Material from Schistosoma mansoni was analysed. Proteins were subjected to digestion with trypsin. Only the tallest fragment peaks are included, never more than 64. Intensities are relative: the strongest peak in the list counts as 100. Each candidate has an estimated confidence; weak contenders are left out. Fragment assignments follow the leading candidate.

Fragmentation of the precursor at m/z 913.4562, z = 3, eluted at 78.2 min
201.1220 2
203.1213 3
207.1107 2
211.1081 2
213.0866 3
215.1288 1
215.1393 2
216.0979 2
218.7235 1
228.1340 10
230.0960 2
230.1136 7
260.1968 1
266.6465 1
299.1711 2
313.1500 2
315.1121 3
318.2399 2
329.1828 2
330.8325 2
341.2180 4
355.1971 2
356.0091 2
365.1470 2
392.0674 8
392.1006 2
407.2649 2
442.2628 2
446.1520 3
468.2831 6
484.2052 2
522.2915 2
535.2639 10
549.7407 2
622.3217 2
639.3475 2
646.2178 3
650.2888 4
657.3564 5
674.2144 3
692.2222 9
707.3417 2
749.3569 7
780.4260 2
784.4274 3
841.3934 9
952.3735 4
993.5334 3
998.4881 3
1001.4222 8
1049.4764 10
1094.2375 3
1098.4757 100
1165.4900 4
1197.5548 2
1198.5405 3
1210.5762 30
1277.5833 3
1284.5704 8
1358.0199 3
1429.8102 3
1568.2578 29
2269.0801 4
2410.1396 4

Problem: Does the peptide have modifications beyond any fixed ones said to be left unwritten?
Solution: Yes, this peptide carries carbamidomethylation on C18.

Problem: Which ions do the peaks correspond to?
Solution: y2 260.1968 | y3 407.2649 | y4 522.2915 | y7 841.3934 | y8 1001.4222 | y9 1098.4757 | y9^2 549.7407 | y10 1197.5548 | y11 1284.5704 | b2 228.1340 | b3 341.2180 | b4 442.2628 | b6 657.3564 | b2-NH3 211.1081 | b6-H2O 639.3475 | b10-H2O 993.5334 | int SL 201.1220 | int LT 215.1393 | int TN 216.0979 | int TQ 230.1136 | int NTP 313.1500 | int PC(cam)G 315.1121 | int NLT 329.1828 | int PGSL 355.1971 | int PC(cam)GM 446.1520 | int PGSLI 468.2831 | int PC(cam)GMMD 692.2222

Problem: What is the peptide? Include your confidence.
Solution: INLTNTPGSLITQTSVPC(cam)GMMDFLK
Reliability: very strong, 99%